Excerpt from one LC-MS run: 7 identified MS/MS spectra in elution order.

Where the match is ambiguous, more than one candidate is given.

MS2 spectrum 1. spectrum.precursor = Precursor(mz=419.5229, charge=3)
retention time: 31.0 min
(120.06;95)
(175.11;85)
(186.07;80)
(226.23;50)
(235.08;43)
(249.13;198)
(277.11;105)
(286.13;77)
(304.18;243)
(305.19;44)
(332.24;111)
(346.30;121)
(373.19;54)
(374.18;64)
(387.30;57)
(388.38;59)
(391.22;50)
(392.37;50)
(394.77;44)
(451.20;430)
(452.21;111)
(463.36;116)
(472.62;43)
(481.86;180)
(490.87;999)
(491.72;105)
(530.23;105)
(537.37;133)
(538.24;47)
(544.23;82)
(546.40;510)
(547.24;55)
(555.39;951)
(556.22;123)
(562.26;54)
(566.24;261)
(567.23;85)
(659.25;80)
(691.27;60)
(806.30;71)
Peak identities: 175.11 (y1+), 304.18 (y2+), 451.20 (y3+), 226.23 (y3++), 566.24 (y4+), 490.87 (y7++), 555.39 (y8++), 277.11 (b2+), 562.26 (b4+), 691.27 (b5+), 346.30 (b5++), 806.30 (b6+), 286.13 (y2-H2O+), 481.86 (y7-H2O++), 546.40 (y8-H2O++), 544.23 (b4-H2O+), 394.77 (b6-H2O++), 249.13 (a2+), 120.06 (Imm-F), 452.21 (y3+ isotope), 567.23 (y4+ isotope)
Proposed sequence: FEREEDFER - confident
Measured neutral mass: 1255.547 Da | Residues whose order the peaks leave open: R3-E4

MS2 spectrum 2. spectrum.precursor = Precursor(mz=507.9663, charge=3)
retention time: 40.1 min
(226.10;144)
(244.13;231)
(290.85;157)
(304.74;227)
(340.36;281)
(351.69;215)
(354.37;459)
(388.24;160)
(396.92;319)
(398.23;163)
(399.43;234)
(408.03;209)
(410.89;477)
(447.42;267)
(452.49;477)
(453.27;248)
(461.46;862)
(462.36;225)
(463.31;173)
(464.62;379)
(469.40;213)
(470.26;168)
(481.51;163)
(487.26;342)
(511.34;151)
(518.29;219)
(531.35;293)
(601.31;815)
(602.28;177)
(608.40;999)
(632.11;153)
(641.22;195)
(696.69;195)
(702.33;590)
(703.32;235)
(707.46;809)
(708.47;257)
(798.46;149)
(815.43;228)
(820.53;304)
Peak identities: 487.26 (y4+), 601.31 (y5+), 702.33 (y6+), 351.69 (y6++), 815.43 (y7+), 641.22 (y11++), 398.23 (b3+), 511.34 (b4+), 608.40 (b5+), 304.74 (b5++), 707.46 (b6+), 354.37 (b6++), 820.53 (b7+), 410.89 (b7++), 461.46 (b8++), 518.29 (b9++), 798.46 (y7-NH3+), 452.49 (b8-H2O++), 244.13 (y2-H2O+ or y4++), 602.28 (y5+ isotope), 703.32 (y6+ isotope), 708.47 (b6+ isotope)
Proposed sequence: IQRLPVLTNPQSR - confident
Protein's organism: Trypanosoma cruzi | Measured neutral mass: 1520.877 Da | Residues whose order the peaks leave open: I1-Q2, P10-R13

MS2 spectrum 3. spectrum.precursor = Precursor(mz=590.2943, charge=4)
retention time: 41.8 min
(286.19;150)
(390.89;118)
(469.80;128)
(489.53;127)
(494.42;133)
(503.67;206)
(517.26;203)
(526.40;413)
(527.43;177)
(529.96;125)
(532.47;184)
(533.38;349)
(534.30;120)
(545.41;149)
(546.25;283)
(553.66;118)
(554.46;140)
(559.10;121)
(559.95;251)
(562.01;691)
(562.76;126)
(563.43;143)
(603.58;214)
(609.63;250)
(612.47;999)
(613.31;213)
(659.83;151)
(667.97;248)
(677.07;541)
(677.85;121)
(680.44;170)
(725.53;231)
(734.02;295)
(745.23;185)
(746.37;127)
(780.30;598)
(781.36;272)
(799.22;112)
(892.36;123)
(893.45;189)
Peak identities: 469.80 (y8++), 526.40 (y9++), 562.01 (y10++), 612.47 (y11++), 677.07 (y12++), 734.02 (y13++), 533.38 (b5+), 745.23 (b7+), 892.36 (b8+), 534.30 (b5+ isotope)
Proposed sequence: LNHPAPDFNETALM[+15.9949]PNGTFKK - fairly confident
Measured neutral mass: 2357.148 Da | Residues whose order the peaks leave open: L1-A5, P6-D7, M14-K21

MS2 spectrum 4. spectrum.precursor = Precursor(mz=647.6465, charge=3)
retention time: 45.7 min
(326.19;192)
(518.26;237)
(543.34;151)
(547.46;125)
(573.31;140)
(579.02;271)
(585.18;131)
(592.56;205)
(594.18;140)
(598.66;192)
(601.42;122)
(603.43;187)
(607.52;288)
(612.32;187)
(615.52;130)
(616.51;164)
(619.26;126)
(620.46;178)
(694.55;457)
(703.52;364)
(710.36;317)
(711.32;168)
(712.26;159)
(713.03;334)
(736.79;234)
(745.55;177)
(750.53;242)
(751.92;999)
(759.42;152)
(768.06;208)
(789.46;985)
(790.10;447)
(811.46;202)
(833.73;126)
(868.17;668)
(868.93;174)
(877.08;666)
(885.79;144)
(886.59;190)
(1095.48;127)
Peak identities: 547.46 (y5+), 710.36 (y6+), 811.46 (y7+), 885.79 (y16++), 518.26 (b5+), 616.51 (b12++), 703.52 (y13-H2O++), 768.06 (y14-H2O++), 877.08 (y16-H2O++)
Proposed sequence: AVSMEPNQATTTYDLTAK - fairly confident
Protein's organism: Trypanosoma cruzi | Measured neutral mass: 1939.918 Da | Residues whose order the peaks leave open: A1-V2, S3-E5, P6-T11, D14-K18

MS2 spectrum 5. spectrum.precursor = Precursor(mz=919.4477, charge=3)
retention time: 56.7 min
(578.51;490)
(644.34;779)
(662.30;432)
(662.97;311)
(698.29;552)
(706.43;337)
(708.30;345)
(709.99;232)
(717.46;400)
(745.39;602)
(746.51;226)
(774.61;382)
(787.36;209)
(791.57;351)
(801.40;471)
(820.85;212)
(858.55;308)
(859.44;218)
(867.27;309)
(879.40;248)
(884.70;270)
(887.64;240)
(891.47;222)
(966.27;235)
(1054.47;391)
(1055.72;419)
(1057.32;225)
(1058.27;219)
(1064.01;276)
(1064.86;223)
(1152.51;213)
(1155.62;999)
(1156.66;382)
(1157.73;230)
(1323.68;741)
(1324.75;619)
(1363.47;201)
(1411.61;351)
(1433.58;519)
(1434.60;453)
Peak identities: 644.34 (y6+), 745.39 (y7+), 858.55 (y8+), 1155.62 (y11+), 578.51 (y11++), 1323.68 (y13+), 698.29 (y14++), 1064.01 (y22++), 1433.58 (b16+), 717.46 (b16++), 801.40 (b18++), 1057.32 (b23++), 708.30 (b16-H2O++), 746.51 (y7+ isotope), 859.44 (y8+ isotope), 1156.66 (y11+ isotope), 1324.75 (y13+ isotope), 1434.60 (b16+ isotope)
Proposed sequence: SGHGSGFM[+15.9949]ADAGDGVAPAPSLLTPLTTGR - fairly confident
Protein's organism: Trypanosoma cruzi | Measured neutral mass: 2755.321 Da | Residues whose order the peaks leave open: S1-F7, M8-V15, P17-A18, P19-L21, P24-R29

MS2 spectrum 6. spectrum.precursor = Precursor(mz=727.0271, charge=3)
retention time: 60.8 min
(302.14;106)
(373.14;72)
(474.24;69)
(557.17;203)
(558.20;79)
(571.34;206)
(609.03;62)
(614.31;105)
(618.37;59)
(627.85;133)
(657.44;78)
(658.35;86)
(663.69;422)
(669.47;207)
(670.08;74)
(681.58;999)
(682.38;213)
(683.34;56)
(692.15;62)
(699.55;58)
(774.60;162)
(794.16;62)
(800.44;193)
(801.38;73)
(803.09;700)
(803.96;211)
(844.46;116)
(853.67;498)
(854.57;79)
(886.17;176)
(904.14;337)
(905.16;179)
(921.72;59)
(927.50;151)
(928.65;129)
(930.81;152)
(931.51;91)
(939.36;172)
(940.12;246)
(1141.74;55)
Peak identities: 927.50 (y8+), 681.58 (y12++), 774.60 (y14++), 803.09 (y15++), 853.67 (y16++), 904.14 (y17++), 939.36 (y18++), 669.47 (y19+++), 302.14 (b2+), 373.14 (b3+), 474.24 (b4+), 794.16 (y15-H2O++), 844.46 (y16-H2O++), 557.17 (b5-H2O+), 614.31 (b6-H2O+), 800.44 (b8-H2O+)
Proposed sequence: [+42.0106]-MQATTGSVPEHAPPIWGVMK - fairly confident
Protein's organism: Trypanosoma cruzi | Measured neutral mass: 2178.059 Da | Residues whose order the peaks leave open: S7-V8, P9-A12, P13-K20

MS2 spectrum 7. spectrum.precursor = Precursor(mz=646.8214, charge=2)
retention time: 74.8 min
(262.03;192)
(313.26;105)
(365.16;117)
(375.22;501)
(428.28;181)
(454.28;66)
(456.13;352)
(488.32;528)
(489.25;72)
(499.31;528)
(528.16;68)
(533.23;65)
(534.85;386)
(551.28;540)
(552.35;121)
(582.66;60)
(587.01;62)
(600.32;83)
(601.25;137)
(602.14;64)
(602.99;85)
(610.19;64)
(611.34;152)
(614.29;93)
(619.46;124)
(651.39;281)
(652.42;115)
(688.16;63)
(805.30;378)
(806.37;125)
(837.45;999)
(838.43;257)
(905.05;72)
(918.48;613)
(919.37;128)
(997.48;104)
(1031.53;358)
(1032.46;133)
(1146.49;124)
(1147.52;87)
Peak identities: 262.03 (y2+), 375.22 (y3+), 488.32 (y4+), 651.39 (y5+), 837.45 (y6+), 997.48 (y7+), 499.31 (y7++), 534.85 (y8++), 456.13 (b4+), 805.30 (b6+), 918.48 (b7+), 1031.53 (b8+), 1146.49 (b9+), 428.28 (a4+), 614.29 (a5+), 489.25 (y4+ isotope), 652.42 (y5+ isotope), 806.37 (b6+ isotope), 838.43 (y6+ isotope), 919.37 (b7+ isotope), 1032.46 (b8+ isotope), 1147.52 (b9+ isotope)
Proposed sequence: [-17.0265]-QLAC[+57.0215]WYILDK - confident
Protein's organism: Trypanosoma cruzi | Measured neutral mass: 1291.628 Da | Residues whose order the peaks leave open: Q1-L2

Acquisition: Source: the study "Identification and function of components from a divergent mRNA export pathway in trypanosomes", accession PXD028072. Sample origin: Trypanosoma cruzi Dm28c. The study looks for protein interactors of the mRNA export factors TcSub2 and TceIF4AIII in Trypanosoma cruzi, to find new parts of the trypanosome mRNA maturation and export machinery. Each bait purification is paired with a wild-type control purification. Cleaved with trypsin. Run on LTQ Orbitrap XL ETD. Expect fragment mass errors of up to 0.5 m/z.